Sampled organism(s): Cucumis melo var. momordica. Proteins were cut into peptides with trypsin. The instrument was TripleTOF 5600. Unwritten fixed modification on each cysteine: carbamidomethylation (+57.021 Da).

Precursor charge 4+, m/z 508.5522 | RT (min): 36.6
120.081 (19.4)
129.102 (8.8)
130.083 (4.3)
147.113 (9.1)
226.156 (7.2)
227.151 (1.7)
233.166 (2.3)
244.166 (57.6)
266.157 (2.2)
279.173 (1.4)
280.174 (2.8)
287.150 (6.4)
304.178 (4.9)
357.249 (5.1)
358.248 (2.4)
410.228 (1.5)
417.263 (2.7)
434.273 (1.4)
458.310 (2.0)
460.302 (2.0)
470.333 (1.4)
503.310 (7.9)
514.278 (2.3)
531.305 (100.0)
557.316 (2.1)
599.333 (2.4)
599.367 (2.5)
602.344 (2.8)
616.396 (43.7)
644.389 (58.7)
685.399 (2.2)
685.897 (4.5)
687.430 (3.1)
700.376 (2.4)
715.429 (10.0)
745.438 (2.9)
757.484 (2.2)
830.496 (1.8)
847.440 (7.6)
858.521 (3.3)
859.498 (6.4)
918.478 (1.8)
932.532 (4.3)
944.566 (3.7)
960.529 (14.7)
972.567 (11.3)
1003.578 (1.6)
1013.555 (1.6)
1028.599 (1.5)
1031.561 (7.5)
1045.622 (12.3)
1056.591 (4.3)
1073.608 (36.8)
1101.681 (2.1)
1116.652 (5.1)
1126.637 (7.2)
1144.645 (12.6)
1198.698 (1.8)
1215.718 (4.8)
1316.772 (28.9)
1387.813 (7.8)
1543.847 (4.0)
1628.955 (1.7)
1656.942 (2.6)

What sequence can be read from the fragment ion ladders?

Precursor m/z 508.5522, charge 4+, neutral mass 2030.180 Da.

The y ladder begins at 19.018 (water plus a proton) and is read from the C-terminus:
y1 147.113: +128.095 = K
y2 244.166: +97.053 = P
y3 357.249: +113.083 = L/I
y4 470.333: +113.084 = L/I
y 1101.681: +631.348 = a gap of unknown composition
y 1215.718: +114.037 = N
y 1316.772: +101.054 = T
y 1387.813: +71.041 = A
Remaining mass between the last y ion and MH+: 643.37 = a gap of unknown composition

b series, reading in from the N-terminus, initial value a proton (1.007):
b2 304.178: +303.171 = a gap, perhaps F + R
b3 417.263: +113.085 = L/I
b4 531.305: +114.042 = N
b5 644.389: +113.084 = L/I
b6 715.429: +71.040 = A
b 1031.561: +316.132 = a gap, perhaps C(+57.02) + R

The complement of y 1101.681 lies 101.05 from b 1031.561: T
The complement of y 470.333 lies 530.30 from b 1031.561: a gap of unknown composition

Result: <gap 303.171>LNLATNT<gap 530.30>LLPK, incomplete where a mass is shown. Any L could be I.

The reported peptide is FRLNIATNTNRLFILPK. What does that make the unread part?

303.171: FR, 303.170 by calculation
530.30: NRLF, 530.297 by calculation
Peptide mass: 2030.179 Da (calculated).

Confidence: very high
Peak labels: b4 at 531.305, b5 at 644.389, y2 at 244.166, a5 at 616.396, y11 at 1316.772, imm(F) at 120.081, b6 at 715.429, y1 at 147.113, y1-H2O at 129.102, a4 at 503.310, y12 at 1387.813, b9 at 1031.561, y2-H2O at 226.156, b2-NH3 at 287.150, y3 at 357.249, b2 at 304.178, y10 at 1215.718, y12-NH3++ at 685.897, b13-H2O at 1543.847, a6 at 687.430, b3 at 417.263, b14-H2O at 1656.942, y10-H2O++ at 599.367, b4-NH3 at 514.278, b4++ at 266.157, y12-H2O++ at 685.399, y9 at 1101.681, y10-NH3 at 1198.698, b9-H2O at 1013.555, y4 at 470.333